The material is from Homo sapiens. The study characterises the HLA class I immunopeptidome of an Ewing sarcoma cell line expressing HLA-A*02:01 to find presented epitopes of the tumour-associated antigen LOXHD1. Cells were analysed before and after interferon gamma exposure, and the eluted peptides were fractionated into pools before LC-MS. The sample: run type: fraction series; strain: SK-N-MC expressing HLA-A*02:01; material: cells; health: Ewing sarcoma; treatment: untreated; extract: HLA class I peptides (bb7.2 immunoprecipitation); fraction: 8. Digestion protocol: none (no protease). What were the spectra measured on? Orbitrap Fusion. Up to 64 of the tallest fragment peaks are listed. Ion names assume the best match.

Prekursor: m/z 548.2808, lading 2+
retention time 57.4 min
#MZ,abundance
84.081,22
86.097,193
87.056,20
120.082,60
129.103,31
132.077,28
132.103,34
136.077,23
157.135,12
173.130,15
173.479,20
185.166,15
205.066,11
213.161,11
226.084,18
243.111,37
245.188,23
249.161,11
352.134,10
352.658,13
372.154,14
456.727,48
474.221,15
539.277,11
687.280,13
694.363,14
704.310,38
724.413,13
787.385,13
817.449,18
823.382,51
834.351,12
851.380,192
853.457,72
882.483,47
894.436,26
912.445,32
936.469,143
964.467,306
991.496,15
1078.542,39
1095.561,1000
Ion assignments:
m/z 84.081: immonium K-NH3
m/z 86.097: immonium L/I
m/z 87.056: a1
m/z 120.082: immonium F
m/z 132.103: y1
m/z 226.084: b2-NH3
m/z 243.111: b2
m/z 245.188: y2
m/z 352.134: int(GM[Oxidation]F)
m/z 352.658: b6 2+
m/z 372.154: b3
m/z 474.221: b8-NH3 2+
m/z 539.277: parent-H2O 2+
m/z 687.280: b6-NH3
m/z 704.310: b6
m/z 724.413: y6
m/z 787.385: b7-CH4SO
m/z 823.382: a7
m/z 834.351: b7-NH3
m/z 851.380: b7
m/z 853.457: y7
m/z 936.469: a8
m/z 964.467: b8
m/z 1095.561: parent
Peptide: NQEKGM[Oxidation]FLI, probability 99%
PTMs: oxidation on M6 | Elemental formula: C48H78N12O15S | Monoisotopic mass: 1094.5430 Da | Mass error: +3.7 ppm | Matched intensity: 85% | Backbone bonds with an ion: 5 of 8 | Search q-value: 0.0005 | Source protein: Rho guanine nucleotide exchange factor 2 (ARHGEF2, Q92974) | Residues whose order the peaks leave open: N1-Q2, K4-M6